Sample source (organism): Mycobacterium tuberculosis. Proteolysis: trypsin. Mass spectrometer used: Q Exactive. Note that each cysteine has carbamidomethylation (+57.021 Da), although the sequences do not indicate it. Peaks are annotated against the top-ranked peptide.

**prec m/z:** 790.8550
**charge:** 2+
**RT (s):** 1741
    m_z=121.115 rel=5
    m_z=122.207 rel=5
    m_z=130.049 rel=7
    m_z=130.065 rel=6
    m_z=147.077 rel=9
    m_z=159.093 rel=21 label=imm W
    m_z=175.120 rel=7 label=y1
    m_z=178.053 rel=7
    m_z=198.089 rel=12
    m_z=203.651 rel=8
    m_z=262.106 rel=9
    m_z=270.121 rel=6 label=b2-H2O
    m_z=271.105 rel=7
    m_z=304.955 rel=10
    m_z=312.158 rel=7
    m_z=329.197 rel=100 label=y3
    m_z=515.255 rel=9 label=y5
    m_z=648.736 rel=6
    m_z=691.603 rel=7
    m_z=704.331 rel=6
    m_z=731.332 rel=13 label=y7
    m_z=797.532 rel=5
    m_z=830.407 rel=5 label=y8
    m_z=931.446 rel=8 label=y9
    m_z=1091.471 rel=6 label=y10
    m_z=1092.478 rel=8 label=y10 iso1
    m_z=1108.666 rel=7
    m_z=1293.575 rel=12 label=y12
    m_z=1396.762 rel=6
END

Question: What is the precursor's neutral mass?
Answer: 1579.695 Da, from (m/z − 1.00728) × 2.

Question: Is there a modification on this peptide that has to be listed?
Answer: The answer is no.

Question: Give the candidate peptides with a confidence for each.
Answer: {"WTTTCTVTDADPGR": "very high, 99%"}

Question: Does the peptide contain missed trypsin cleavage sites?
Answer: No.

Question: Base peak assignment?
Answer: The m/z 329.197 peak is y3, meaning the last 3 residues (PGR), charge 1+.